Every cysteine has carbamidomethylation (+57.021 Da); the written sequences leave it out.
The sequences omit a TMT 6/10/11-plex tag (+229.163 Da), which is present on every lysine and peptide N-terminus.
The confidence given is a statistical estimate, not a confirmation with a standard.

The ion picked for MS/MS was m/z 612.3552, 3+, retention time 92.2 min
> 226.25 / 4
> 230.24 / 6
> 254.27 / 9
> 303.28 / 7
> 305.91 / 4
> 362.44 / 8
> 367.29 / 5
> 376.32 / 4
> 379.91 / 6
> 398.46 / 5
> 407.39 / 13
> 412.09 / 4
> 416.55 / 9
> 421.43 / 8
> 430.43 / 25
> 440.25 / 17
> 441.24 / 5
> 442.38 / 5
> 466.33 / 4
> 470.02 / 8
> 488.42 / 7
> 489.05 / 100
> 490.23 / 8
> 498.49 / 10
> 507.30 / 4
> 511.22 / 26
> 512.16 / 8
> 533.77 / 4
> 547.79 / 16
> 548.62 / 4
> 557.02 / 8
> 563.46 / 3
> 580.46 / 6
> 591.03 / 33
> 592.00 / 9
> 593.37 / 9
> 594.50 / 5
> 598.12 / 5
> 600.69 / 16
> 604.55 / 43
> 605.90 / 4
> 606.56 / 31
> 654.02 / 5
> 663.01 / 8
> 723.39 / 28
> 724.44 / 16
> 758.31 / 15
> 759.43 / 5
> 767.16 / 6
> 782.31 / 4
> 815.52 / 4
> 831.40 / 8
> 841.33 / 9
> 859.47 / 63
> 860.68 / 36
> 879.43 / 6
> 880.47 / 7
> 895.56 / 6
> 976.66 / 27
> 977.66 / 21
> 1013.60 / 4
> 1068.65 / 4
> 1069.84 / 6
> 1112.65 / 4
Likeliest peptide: FIGGPGTPGVLVAHQR
Confidence: almost certain
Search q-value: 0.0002
Peaks accounted for: y2 = 303.28 | y6++ = 362.44 | y13+++ or b7++ = 430.43 | y3 = 440.25 | y3 isotope = 441.24 | b8-H2O++ = 470.02 | y9++ = 489.05 | b9-H2O++ = 498.49 | b9++ = 507.30 | y4 = 511.22 | y4 isotope = 512.16 | b10-H2O++ = 547.79 | b10++ = 557.02 | y5-NH3 = 593.37 | b4 or b11-H2O++ = 604.55 | p-H2O+++ = 606.56 | b12++ = 663.01 | y6 = 723.39 | y6 isotope = 724.44 | b6 = 758.31 | b6 isotope = 759.43 | b14++ = 767.16 | b15++ or a7 = 831.40 | b7-H2O = 841.33 | b7 = 859.47 | y8 = 879.43 | y9 = 976.66 | y9 isotope = 977.66 | b9 = 1013.60 | b10 = 1112.65

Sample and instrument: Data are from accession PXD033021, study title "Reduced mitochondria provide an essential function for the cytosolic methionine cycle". In terms of species, the sample is from Paratrimastix pyriformis. The proteins were cleaved with trypsin. These are CID spectra acquired on Orbitrap Fusion. Expect fragment mass errors of up to 0.5 m/z.